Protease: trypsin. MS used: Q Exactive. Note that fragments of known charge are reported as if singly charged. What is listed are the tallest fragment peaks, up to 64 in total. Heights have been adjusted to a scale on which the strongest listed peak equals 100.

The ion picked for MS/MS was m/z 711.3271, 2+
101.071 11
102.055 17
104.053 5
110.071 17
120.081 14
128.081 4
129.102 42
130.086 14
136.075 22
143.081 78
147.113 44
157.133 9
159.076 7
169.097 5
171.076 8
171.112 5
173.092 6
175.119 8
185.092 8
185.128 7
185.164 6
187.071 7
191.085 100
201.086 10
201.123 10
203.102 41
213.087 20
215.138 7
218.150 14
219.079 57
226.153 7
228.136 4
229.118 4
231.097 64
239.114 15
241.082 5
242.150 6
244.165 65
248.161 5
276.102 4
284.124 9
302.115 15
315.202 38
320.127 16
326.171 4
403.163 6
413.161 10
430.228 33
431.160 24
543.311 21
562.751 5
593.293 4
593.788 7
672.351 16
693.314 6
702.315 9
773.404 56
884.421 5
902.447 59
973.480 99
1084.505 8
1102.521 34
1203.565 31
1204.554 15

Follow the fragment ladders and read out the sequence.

Precursor at m/z 711.3271 and 2+, hence neutral mass 1420.640 Da.

The y series goes from the C-terminus, and its starting value is water plus a proton (19.018):
y1 147.113: +128.095 = K
y2 244.165: +97.052 = P
y3 315.202: +71.037 = A
y4 430.228: +115.026 = D
y5 543.311: +113.083 = L/I
y6 672.351: +129.040 = E
y7 773.404: +101.053 = T
y8 902.447: +129.043 = E
y9 973.480: +71.033 = A
y10 1102.521: +129.041 = E
y11 1203.565: +101.044 = T
How far from the last y ion to MH+? 218.08 = possibly A + M(+15.99), or M + S

b-ion series, N-terminus onward, starting at 1.007 (a proton):
b2 219.079: +218.072 = possibly A + M(+15.99), or M + S
b3 320.127: +101.048 = T

So far the sequence reads {218.072}TEAETELDAPK, with masses in place of the unread parts. Mass does not tell L from I, so L stands for either.

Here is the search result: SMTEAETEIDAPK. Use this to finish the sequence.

SM accounts for the 218.072 gap (calc. 218.073).
Peptide mass: 1420.639 Da (calculated).

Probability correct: 99%
What each peak is: 102.055 = immonium E, 104.053 = immonium M, 129.102 = y1-H2O, 130.086 = y1-NH3, 147.113 = y1, 159.076 = internal-DA-CO, 169.097 = internal-AP, 173.092 = internal-EA-CO, 187.071 = internal-DA, 191.085 = a2, 201.086 = internal-EA, 201.123 = internal-ID-CO, 203.102 = internal-TE-CO, 213.087 = internal-TE-H2O, 219.079 = b2, 226.153 = y2-H2O, 229.118 = internal-ID, 231.097 = internal-TE, 244.165 = y2, 284.124 = internal-DAP, 302.115 = b3-H2O, 315.202 = y3, 320.127 = b3, 430.228 = y4, 431.160 = b4-H2O, 543.311 = y5, 593.293 = y11-H2O²⁺, 672.351 = y6, 702.315 = prec-H2O²⁺, 773.404 = y7, 902.447 = y8, 973.480 = y9, 1084.505 = y10-H2O, 1102.521 = y10, 1203.565 = y11